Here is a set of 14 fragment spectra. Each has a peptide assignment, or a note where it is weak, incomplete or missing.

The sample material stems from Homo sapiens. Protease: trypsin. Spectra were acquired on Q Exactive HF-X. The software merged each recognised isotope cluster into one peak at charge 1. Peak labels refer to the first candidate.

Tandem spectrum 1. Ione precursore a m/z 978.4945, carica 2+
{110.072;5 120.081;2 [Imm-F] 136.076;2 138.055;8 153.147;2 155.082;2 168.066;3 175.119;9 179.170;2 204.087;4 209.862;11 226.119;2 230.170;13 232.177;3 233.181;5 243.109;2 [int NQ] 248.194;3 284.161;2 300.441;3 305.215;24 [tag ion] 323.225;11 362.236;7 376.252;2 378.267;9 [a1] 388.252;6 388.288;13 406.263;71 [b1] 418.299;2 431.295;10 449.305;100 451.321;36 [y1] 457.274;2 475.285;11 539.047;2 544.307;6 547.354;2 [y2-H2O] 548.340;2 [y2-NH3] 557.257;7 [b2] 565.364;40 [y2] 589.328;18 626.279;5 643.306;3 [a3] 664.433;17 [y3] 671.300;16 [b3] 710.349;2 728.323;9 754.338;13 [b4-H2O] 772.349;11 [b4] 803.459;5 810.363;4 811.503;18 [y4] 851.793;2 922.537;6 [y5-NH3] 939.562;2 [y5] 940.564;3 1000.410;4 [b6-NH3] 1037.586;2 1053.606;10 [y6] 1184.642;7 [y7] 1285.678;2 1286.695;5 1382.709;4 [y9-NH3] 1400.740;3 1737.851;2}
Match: [+304.2071]-TC[+47.9847]NTMNQFVNK[+304.2071] (prob. 40%)

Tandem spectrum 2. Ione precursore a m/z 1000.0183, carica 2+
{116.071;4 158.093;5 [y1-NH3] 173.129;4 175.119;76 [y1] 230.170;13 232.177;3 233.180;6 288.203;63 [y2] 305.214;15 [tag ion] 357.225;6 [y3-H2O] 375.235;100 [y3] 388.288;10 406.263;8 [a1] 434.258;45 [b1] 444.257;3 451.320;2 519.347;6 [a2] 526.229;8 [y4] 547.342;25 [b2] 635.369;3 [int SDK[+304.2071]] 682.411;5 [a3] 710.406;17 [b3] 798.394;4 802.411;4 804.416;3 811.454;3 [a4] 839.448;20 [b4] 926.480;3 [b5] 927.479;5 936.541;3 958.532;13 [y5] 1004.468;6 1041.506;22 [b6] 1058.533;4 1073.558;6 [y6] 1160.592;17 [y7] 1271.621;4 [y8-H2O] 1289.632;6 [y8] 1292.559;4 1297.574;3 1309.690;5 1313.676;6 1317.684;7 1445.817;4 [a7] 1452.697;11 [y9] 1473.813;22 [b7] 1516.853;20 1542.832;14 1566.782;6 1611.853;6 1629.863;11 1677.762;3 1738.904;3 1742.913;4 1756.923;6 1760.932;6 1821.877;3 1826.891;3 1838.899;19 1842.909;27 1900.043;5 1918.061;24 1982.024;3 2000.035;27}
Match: [+304.2071]-EIYESDK[+304.2071]C[+47.9847]SIR (prob. 40%)

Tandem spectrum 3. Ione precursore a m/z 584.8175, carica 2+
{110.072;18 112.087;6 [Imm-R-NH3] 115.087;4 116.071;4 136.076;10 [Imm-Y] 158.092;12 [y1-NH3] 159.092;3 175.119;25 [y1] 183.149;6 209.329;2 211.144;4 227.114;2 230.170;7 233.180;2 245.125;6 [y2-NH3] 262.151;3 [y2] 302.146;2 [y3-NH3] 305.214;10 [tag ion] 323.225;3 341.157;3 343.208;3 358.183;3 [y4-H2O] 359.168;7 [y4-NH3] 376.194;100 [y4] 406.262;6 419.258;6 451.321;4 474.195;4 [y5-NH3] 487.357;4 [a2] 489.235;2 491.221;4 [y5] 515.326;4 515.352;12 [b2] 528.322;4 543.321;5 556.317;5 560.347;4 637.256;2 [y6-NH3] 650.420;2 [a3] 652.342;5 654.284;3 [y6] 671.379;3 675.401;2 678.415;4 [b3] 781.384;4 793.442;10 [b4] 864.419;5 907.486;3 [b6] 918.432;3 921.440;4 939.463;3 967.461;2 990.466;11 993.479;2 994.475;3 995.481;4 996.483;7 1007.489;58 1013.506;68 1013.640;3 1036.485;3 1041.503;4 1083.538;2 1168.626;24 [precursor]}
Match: (+304.21)-PLYDGGSR (prob. 98%)
Backbone bonds with an ion: 5 of 7 | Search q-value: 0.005

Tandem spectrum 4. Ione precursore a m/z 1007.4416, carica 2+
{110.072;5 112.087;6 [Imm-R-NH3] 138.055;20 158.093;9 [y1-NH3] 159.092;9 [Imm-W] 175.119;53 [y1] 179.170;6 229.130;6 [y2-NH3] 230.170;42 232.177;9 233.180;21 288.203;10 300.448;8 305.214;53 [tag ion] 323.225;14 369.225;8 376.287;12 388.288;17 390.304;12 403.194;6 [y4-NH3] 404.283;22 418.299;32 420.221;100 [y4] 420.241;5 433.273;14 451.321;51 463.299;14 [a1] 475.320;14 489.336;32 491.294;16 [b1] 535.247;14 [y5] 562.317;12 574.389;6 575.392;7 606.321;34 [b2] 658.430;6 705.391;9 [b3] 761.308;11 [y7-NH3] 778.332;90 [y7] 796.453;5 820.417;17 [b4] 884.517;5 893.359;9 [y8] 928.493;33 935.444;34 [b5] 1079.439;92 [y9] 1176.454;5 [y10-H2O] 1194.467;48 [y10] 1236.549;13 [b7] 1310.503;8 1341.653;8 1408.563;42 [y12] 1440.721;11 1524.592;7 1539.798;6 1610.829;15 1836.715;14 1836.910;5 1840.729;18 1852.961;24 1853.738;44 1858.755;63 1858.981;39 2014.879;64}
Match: (+304.21)-WDVDDWDNEN(+0.98)SSAR (prob. 99%)
Backbone bonds with an ion: 10 of 13 | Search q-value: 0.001

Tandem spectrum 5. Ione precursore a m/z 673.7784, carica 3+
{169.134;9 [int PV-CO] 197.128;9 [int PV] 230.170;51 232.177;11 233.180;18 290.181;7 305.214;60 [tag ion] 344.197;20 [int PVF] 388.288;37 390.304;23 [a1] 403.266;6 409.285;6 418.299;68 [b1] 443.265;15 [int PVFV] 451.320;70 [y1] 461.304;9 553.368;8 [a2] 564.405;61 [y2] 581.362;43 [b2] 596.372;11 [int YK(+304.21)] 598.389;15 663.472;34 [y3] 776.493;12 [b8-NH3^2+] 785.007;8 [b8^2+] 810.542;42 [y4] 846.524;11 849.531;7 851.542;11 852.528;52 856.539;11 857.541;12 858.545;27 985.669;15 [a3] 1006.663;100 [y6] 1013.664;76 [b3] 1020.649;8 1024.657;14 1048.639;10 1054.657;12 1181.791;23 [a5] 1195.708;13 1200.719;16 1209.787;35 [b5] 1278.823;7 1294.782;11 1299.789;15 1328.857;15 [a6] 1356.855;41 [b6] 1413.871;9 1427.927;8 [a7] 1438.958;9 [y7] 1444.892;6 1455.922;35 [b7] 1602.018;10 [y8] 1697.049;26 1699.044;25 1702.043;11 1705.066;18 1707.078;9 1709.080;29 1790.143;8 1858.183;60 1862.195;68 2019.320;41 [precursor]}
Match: (+304.21)-LYK(+304.21)PVFVLK(+304.21) (prob. 99%)
Backbone bonds with an ion: 7 of 8 | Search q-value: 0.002

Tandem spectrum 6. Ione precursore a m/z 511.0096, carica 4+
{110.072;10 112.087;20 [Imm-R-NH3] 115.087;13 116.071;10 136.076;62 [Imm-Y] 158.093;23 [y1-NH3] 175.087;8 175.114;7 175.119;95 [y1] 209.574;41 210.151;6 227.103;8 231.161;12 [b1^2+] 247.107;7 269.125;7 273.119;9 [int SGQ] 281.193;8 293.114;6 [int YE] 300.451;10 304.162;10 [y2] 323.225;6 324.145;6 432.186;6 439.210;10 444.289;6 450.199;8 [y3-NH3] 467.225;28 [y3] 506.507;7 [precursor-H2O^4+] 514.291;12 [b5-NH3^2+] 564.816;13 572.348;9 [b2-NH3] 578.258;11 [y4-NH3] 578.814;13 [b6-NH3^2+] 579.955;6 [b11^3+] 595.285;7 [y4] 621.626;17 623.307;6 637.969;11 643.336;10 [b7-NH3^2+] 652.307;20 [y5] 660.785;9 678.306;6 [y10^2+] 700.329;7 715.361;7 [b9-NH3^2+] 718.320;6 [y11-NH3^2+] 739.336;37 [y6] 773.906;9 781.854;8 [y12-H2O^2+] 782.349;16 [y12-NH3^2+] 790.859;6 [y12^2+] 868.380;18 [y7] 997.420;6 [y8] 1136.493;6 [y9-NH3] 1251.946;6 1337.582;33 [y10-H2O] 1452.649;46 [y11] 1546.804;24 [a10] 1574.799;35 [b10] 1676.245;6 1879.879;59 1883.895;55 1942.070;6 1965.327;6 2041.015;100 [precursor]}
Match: (+304.21)-RQPW(+15.99)REESGQYER (prob. 65%) / (+304.21)-RQP(+15.99)WREESGQYER (prob. 10%)
Localization is not certain.

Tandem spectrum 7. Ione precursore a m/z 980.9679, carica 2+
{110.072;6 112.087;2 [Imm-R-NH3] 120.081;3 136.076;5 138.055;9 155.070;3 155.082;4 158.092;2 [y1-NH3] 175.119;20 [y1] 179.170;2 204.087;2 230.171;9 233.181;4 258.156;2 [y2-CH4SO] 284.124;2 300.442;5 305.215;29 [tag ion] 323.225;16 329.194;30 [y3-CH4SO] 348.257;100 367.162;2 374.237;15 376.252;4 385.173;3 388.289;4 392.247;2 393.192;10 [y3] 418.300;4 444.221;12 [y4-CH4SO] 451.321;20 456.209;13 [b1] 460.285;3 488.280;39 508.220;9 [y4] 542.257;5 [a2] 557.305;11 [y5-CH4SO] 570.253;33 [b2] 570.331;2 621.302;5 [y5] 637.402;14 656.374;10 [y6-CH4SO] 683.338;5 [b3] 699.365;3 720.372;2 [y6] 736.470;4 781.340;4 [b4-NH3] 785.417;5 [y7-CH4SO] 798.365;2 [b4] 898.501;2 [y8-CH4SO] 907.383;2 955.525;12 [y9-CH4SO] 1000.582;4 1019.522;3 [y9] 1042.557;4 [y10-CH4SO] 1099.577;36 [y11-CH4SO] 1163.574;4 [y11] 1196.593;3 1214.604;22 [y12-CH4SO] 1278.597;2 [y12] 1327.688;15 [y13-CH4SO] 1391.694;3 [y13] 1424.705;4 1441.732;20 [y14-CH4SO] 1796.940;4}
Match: [+304.2071]-C[+47.9847]NLDGSGLEVIDAM[+15.9949]R (prob. 40%)

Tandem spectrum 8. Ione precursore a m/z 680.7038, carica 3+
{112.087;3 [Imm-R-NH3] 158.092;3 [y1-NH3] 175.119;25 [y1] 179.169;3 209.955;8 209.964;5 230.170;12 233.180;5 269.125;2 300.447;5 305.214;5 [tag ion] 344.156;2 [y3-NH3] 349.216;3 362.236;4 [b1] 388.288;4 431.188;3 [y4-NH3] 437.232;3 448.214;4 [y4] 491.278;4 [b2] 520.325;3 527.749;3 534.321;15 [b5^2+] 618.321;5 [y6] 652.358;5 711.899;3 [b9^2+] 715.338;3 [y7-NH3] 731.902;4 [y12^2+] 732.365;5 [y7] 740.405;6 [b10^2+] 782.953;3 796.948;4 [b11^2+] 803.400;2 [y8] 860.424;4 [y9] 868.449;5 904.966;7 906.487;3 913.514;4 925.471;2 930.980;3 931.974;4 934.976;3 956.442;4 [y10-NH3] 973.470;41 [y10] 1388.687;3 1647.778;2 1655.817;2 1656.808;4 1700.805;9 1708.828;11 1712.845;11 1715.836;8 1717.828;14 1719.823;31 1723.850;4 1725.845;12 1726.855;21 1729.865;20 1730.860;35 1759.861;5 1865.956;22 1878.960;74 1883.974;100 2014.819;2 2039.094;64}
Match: (+304.21)-GESGK(+304.21)P(+15.99)GANGLSGER (prob. 90%)
Backbone bonds with an ion: 11 of 14 | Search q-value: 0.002

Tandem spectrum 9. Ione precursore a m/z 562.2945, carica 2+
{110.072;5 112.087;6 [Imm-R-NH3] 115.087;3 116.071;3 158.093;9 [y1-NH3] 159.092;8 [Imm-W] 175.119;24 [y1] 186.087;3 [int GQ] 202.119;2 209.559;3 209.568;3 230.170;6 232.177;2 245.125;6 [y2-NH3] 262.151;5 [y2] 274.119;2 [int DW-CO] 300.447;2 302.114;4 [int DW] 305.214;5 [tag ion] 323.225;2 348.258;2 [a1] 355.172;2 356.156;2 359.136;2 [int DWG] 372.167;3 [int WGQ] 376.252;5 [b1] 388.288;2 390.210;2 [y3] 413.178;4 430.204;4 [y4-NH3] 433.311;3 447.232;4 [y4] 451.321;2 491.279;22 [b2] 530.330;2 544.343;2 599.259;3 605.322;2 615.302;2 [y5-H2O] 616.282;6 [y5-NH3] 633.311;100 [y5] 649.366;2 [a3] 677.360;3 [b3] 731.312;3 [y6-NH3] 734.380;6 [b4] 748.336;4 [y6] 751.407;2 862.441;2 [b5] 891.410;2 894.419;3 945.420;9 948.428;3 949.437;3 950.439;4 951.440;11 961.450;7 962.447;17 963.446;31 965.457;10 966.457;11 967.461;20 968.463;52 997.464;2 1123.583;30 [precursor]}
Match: (+304.21)-ADWGQSR (prob. 99%)
Backbone bonds with an ion: 6 of 6 | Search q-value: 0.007

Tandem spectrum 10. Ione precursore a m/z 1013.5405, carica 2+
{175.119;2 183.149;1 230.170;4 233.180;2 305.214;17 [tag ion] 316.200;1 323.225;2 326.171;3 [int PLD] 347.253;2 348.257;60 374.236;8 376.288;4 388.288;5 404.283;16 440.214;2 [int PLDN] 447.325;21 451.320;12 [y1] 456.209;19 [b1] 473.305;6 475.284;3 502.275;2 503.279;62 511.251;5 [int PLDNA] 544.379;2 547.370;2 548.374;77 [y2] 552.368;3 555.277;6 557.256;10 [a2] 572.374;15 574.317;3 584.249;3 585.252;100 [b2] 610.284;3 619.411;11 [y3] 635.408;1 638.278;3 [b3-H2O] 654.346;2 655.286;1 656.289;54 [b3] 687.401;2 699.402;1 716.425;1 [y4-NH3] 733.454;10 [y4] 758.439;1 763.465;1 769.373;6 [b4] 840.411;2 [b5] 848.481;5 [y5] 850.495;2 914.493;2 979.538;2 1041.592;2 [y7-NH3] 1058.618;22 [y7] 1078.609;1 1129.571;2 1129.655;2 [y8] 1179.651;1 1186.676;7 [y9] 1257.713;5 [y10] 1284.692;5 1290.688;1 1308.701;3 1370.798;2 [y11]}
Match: [+304.2071]-C[+47.9847]EALAGAPLDNAPK[+304.2071] (prob. 40%)

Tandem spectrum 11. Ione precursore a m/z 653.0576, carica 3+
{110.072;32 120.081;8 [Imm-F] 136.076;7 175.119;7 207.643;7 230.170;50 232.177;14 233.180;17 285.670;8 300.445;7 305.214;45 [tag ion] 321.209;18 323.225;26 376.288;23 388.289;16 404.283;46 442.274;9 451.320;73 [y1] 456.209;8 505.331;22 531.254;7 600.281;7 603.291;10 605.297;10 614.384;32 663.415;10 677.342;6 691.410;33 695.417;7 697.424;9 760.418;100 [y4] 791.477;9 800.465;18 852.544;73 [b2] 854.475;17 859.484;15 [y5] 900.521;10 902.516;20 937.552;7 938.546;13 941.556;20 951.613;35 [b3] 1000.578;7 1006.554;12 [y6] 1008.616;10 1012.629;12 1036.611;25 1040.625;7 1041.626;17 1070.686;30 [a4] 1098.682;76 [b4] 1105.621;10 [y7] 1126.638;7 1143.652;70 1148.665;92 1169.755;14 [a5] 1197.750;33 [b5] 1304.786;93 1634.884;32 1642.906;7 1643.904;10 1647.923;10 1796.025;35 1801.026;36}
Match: (+304.21)-K(+304.21)DVFVPD(-18.01)DK(+304.21) (prob. 45%) / (+304.21)-K(+304.21)DVFVPDD(-18.01)K(+304.21) (prob. 45%)
Localization is not certain.

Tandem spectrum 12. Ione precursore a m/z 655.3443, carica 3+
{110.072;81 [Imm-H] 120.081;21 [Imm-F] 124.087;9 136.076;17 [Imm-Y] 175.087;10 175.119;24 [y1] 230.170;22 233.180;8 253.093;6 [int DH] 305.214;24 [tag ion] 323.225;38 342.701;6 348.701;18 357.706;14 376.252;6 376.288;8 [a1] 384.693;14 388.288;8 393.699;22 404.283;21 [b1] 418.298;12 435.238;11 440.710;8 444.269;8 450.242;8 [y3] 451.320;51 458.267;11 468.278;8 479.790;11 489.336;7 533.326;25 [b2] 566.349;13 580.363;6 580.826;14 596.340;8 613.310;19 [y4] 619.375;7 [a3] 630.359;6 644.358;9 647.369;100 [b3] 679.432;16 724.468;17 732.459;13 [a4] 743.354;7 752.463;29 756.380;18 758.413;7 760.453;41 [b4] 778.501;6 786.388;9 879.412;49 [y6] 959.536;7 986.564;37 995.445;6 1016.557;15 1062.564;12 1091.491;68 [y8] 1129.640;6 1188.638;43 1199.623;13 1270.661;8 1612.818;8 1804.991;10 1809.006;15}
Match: (+304.21)-VQ(+0.98)NLLPDHEYQFR (prob. 95%)
Backbone bonds with an ion: 9 of 12 | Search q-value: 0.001

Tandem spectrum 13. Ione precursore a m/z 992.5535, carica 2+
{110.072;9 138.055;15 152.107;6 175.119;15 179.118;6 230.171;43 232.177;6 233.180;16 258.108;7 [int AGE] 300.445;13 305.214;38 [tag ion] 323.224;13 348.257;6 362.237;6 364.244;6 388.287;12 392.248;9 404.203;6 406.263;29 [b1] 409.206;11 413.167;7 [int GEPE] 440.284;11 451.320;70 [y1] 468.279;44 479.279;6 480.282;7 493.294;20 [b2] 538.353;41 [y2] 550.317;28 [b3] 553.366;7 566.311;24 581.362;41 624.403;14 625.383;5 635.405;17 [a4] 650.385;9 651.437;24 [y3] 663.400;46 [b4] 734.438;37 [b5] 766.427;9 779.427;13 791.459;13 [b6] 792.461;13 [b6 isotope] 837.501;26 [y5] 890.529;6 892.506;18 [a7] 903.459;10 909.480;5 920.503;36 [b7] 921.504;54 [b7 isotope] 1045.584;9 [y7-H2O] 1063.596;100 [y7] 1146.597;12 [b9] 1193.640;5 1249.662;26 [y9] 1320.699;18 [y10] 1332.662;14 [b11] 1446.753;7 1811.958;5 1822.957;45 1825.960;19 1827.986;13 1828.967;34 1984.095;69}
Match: (+304.21)-TSGLAGEPEGELSK(+304.21) isolated at M+1 (prob. 99%)
Backbone bonds with an ion: 11 of 13 | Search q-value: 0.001

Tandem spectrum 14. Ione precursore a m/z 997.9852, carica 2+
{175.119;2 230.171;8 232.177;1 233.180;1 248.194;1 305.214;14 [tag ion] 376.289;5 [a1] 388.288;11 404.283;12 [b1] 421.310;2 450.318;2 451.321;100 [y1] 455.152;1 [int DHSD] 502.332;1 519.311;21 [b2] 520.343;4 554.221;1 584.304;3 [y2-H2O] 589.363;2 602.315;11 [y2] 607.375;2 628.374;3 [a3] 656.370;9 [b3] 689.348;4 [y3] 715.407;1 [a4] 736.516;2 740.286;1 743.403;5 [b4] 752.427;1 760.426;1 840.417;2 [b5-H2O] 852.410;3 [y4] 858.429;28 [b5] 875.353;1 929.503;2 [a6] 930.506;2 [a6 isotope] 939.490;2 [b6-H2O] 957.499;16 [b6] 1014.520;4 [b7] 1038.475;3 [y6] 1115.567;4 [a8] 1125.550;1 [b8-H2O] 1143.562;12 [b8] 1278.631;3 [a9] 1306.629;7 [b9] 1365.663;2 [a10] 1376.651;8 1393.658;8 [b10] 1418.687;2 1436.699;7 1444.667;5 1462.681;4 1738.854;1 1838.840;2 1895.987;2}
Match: [+304.2071]-VDHSDVGEYSC[+47.9847]K[+304.2071] (prob. 40%)